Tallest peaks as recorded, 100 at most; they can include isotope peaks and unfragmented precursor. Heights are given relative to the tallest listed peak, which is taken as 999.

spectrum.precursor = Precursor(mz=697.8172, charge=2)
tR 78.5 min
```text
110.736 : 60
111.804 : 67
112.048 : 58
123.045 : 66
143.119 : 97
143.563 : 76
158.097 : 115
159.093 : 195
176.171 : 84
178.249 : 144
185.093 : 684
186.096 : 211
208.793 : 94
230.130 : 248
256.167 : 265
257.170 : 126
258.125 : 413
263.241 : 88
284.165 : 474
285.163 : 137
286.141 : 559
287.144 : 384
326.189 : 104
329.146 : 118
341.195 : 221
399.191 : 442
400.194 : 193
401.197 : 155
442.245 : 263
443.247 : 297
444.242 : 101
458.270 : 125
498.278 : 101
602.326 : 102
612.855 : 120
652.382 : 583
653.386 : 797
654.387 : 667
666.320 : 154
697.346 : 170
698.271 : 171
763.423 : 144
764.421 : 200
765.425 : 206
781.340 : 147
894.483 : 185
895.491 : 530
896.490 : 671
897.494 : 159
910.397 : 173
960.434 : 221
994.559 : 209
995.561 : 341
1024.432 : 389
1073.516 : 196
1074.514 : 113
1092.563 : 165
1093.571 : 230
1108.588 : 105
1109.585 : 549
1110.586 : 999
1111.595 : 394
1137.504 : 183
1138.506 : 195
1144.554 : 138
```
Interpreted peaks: 258.125 = b2; 1024.432 = y9; 230.130 = a2; 960.434 = y9-CH4SO; 1073.516 = y10-CH4SO; 1138.506 = y10 isotope; 159.093 = Imm-W; 1137.504 = y10; 910.397 = y8; 666.320 = y6; 781.340 = y7; 1144.554 = y11-CH4SO; 1074.514 = y10-CH4SO isotope
Peptide candidates:
1. WALNEDAM[Oxidation]ATEK (confidence 0.90)
Modified residues: oxidation on M8; Molecular formula: C59H91N15O22S; Calculated monoisotopic mass: 1393.6184 Da; Error: +1.1 ppm; Matched intensity: 17%; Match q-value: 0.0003; Source protein: Transaldolase (tald-1, Q966C7); Species: Caenorhabditis elegans; Observed mass: 1393.620 Da; Order not shown by the fragments: W1-A2, A7-K12

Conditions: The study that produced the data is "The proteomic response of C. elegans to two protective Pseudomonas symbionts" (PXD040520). Organism: Caenorhabditis elegans. Conditions of this sample: material: whole body; genotype: wild type; treatment: Pseudomonas lurida MYb11; time: 12 h post L4 (young adult); medium: peptone-free medium plates. Digestion protease: trypsin. Fragment spectra were generated by HCD and measured on Orbitrap Fusion Lumos.